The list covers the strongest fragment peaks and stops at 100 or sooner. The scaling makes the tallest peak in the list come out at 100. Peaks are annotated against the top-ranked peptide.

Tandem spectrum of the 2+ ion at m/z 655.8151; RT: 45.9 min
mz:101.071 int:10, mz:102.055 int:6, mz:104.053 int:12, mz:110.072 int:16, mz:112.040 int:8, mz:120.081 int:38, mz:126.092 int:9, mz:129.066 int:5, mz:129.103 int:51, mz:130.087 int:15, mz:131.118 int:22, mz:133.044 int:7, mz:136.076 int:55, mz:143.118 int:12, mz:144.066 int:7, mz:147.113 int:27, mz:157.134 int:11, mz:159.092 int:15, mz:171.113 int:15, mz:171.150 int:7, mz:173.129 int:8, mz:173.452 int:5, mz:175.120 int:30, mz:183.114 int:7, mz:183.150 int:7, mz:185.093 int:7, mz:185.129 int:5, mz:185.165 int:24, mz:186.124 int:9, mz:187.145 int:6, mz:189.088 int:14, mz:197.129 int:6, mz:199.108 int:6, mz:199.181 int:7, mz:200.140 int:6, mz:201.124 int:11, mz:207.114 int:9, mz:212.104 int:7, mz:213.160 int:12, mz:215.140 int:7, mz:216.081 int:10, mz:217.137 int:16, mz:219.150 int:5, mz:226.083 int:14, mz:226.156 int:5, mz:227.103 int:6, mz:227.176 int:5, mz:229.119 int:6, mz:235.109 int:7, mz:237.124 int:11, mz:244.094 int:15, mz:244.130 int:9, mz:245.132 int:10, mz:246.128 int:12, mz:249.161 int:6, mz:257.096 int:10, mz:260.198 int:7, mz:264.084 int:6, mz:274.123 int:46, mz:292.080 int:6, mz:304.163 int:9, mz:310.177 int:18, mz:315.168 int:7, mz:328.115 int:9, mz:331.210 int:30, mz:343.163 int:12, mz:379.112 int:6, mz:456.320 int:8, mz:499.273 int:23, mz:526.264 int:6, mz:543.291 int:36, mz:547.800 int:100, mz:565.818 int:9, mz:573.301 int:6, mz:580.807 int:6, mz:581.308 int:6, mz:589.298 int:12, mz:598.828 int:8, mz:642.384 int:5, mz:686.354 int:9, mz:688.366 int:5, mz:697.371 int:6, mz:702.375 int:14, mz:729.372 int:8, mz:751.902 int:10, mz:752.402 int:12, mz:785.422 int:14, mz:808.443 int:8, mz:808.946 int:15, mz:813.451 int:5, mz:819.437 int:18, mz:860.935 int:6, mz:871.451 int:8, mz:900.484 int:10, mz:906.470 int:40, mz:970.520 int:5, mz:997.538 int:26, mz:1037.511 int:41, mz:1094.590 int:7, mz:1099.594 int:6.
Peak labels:
175.120	y1
331.210	y3
543.291	y5
819.437	y7
906.470	y8
1037.511	y9
274.123	b2
526.264	y5-NH3
246.128	a2
379.112	int(C[+57.0215]MS)
104.053	imm M
133.044	imm C(cam)
136.076	imm Y
Rank 1: IC[+57.0215]MSYLPDGVR
Probability: 0.99
Lower-ranked matches: n/a
Mods: carbamidomethylation on C2; Formula: C56H91N15O17S2; Monoisotopic mass: 1309.6159 Da; Precursor error: -0.2 ppm; Share of listed intensity explained: 25%; Cleavages seen: 6 of 10; Precursor neutral mass: 1309.616 Da; Stretches of unproven order: I1-C2, Y5-L6, P7-D8, G9-V10

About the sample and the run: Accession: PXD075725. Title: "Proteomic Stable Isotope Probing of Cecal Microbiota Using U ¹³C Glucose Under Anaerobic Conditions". Experimental condition: organism: mouse cecal microbiota; treatment: 100% U-13C glucose labelling; medium: deoxygenated M9 medium with 0.3 g/L sodium thioglycolate; setting: anaerobic incubation. The proteins underwent trypsin digestion. Which instrument and fragmentation? Orbitrap Fusion Lumos and HCD.